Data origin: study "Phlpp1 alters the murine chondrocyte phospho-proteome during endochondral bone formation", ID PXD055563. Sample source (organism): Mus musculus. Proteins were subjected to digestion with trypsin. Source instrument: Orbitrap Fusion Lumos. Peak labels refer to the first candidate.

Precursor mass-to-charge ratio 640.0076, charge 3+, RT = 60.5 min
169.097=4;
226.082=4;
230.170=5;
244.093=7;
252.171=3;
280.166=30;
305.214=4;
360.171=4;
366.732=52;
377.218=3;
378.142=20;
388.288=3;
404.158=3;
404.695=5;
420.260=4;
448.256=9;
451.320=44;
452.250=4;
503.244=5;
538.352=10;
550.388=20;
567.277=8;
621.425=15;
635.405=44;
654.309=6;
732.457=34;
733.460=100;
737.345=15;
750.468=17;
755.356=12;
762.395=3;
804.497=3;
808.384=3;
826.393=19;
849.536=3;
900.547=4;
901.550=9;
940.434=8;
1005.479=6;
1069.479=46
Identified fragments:
ion	m/z
y1	451.320
y2	550.388
y3	621.425
y4	750.468
y5	849.536
b1	452.250
b2	567.277
b3	654.309
b4	755.356
b5	826.393
b6	940.434
b7	1069.479
y4-H2O	732.457
y4-H2O²⁺	366.732
b4-H2O	737.345
b5-CH4SO	762.395
b5-H2O	808.384
b7-CH4SO	1005.479
internal NE-H2O	226.082
internal NE	244.093
cleaved tag	305.214
Assignment: [+304.2071]-M[+15.9949]DSTANEVEAVK[+304.2071]
Confidence: secure
Modified residues: a TMTpro tag on the N-terminus, oxidation on M1 and a TMTpro tag on K12; Theoretical neutral mass: 1917.0010 Da; Matched intensity: 55%; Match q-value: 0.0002; Protein's organism: Mus musculus; Measured neutral mass: 1917.001 Da; Residues the ladder does not order: none